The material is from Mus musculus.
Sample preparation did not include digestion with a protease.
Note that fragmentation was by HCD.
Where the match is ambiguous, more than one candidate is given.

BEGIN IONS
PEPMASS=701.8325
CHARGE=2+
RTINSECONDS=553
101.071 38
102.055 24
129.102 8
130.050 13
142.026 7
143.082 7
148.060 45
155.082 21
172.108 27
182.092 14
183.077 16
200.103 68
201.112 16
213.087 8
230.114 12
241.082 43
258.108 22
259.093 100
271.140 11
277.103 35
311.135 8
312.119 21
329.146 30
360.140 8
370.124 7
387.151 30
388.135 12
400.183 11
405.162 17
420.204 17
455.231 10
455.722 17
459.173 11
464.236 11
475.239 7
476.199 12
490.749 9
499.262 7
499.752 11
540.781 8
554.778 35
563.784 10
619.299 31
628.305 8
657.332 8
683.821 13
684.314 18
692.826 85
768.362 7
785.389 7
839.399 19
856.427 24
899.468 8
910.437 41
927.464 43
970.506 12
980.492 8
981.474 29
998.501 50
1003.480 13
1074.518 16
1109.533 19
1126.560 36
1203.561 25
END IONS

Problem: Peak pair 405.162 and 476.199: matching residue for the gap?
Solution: The difference is 71.037, which corresponds to alanine (A), residue mass 71.037.

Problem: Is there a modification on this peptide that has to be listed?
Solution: No, nothing to report.

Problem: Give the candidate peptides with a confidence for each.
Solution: QAEATRQAAAQEE
Probability: 99%
Other possibilities: none in contention

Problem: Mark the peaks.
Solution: y2-H2O = 259.093 | parent-H2O^2 = 692.826 | b2 = 200.103 | b10 = 998.501 | y1 = 148.060 | b9 = 927.464 | b9-NH3 = 910.437 | a1 = 101.071 | b11 = 1126.560 | y2 = 277.103 | b11-H2O^2 = 554.778 | b12-H2O^2 = 619.299 | y3-H2O = 387.151 | b3 = 329.146 | b10-NH3 = 981.474 | a2 = 172.108 | y11 = 1203.561 | imm(E) = 102.055 | b8 = 856.427 | int QE = 258.108 | b3-NH3 = 312.119 | b11-NH3 = 1109.533 | b8-NH3 = 839.399 | y3 = 405.162 | b8-NH3^2 = 420.204 | b9-NH3^2 = 455.722 | b2-NH3 = 183.077 | y10 = 1074.518 | b2-H2O = 182.092 | y9 = 1003.480 | y1-H2O = 130.050 | y4 = 476.199 | y3-NH3 = 388.135 | int QE-CO = 230.114 | a10 = 970.506 | y4-NH3 = 459.173 | b4 = 400.183 | b9^2 = 464.236 | int QAA = 271.140 | b10^2 = 499.752 | b11^2 = 563.784 | b9-H2O^2 = 455.231 | b10-H2O^2 = 490.749 | b3-H2O = 311.135 | a9 = 899.468 | b12^2 = 628.305 | b6 = 657.332 | b10-H2O = 980.492 | b7-NH3 = 768.362 | b7 = 785.389 | int AA = 143.082

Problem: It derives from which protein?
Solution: Neurosecretory protein VGF (Vgf, Q0VGU4), residues 313 to 325.

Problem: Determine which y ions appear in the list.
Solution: y1, y2, y3, y4, y9, y10 and y11.